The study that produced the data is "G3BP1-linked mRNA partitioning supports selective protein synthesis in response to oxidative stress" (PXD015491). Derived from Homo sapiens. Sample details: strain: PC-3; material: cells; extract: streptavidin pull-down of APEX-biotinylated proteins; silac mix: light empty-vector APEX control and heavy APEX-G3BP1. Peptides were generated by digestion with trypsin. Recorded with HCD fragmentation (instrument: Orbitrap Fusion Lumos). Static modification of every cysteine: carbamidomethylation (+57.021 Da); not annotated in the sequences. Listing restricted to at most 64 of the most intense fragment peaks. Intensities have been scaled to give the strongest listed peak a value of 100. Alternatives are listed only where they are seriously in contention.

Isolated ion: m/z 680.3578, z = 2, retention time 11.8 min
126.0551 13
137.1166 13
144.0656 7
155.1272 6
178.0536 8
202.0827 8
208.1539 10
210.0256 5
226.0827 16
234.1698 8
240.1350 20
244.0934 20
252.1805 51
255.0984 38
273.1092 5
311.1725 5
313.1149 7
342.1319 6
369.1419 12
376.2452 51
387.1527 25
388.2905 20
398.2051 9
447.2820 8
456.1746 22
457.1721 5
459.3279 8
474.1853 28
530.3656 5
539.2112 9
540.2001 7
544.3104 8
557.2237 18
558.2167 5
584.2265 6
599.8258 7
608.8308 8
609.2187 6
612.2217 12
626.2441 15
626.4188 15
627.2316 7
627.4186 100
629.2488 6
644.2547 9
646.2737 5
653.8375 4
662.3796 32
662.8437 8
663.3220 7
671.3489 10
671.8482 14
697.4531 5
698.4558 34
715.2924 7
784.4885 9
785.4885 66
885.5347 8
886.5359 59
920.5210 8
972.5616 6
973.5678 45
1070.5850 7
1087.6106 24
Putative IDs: not identified